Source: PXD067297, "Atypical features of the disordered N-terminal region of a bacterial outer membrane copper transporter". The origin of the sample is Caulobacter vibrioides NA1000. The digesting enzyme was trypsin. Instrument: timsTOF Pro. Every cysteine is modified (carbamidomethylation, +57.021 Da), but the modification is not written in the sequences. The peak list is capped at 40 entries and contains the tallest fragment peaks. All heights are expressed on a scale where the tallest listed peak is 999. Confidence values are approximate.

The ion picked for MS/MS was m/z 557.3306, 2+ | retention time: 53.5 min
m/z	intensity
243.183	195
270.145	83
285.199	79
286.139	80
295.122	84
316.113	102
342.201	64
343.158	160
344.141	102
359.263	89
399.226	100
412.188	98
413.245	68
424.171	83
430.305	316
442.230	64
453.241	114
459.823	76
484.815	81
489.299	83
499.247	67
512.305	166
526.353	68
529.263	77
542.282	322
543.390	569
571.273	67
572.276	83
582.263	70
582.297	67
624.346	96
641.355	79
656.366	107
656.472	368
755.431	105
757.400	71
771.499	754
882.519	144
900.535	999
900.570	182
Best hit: GGVEDLLAVLK
Estimated confidence: 99%
Formula: C50H88N12O16; Theoretical neutral mass: 1112.6441 Da; From protein: ORF6N domain protein (CCNA_03466, A0A0H3CDC7); Protein's organism: Caulobacter vibrioides
Fragment annotation:
243.183	195	?
270.145	83	?
285.199	79	?
286.139	80	internal GVE
295.122	84	?
316.113	102	?
342.201	64	internal DLL
343.158	160	b4
344.141	102	?
359.263	89	y3
399.226	100	?
412.188	98	?
413.245	68	?
424.171	83	?
430.305	316	y4
442.230	64	?
453.241	114	?
459.823	76	?
484.815	81	?
489.299	83	?
499.247	67	?
512.305	166	?
526.353	68	y5-NH3
529.263	77	?
542.282	322	?
543.390	569	y5
571.273	67	b6
572.276	83	?
582.263	70	?
582.297	67	?
624.346	96	?
641.355	79	?
656.366	107	?
656.472	368	y6
755.431	105	?
757.400	71	?
771.499	754	y7
882.519	144	y8-H2O
900.535	999	y8
900.570	182	?